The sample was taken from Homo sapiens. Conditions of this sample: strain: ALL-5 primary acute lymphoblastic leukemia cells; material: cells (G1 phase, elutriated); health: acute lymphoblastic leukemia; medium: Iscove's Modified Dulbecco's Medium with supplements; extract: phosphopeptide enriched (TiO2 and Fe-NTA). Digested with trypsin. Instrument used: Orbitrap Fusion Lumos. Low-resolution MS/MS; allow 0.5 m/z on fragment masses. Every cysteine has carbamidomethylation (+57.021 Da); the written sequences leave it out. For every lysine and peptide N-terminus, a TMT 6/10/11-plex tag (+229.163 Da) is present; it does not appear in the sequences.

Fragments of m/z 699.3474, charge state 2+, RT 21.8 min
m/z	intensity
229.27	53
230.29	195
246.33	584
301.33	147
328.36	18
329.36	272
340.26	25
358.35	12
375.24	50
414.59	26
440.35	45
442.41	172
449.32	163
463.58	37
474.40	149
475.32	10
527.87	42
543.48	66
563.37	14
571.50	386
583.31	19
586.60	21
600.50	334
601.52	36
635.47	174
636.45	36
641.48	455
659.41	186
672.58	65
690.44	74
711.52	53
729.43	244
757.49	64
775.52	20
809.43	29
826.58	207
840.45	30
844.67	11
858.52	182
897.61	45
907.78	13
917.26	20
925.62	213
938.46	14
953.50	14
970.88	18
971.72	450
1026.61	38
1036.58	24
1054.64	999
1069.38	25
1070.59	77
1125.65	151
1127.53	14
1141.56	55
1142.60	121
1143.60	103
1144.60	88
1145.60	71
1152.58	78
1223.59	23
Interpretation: VLEEGS(+79.97)VEAR (firm)
PTMs: phosphorylation on S6 | Elemental formula: C53[13C]4H98N14[15N]O23P | Error: +0.0 ppm | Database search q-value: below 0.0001 | From protein: Coiled-coil domain-containing protein 124 (CCDC124, Q96CT7) | Protein's organism: Homo sapiens | Precursor neutral mass: 1396.680 Da | Stretches of unproven order: E4-G5
Peak identities: {"246.33": "y2 +AR", "375.24": "y3 +E", "474.40": "y4 +V", "641.48": "y5 +S(+79.97)", "329.36": "b1 +V", "442.41": "b2 +L", "571.50": "b3 +E", "757.49": "b5 +EG", "1152.58": "b8 +S(+79.97)VE", "1223.59": "b9 +A", "229.27": "y2-NH3", "600.50": "y6-H3PO4", "729.43": "y7-H3PO4", "809.43": "y7-H2O", "858.52": "y8-H3PO4", "938.46": "y8-H2O", "971.72": "y9-H3PO4", "826.58": "b6-H3PO4", "925.62": "b7-H3PO4", "1054.64": "b8-H3PO4", "1125.65": "b9-H3PO4", "301.33": "a1", "672.58": "a4", "690.44": "precursor-H2O^2", "475.32": "y4 iso1", "601.52": "y6-H3PO4 iso1"}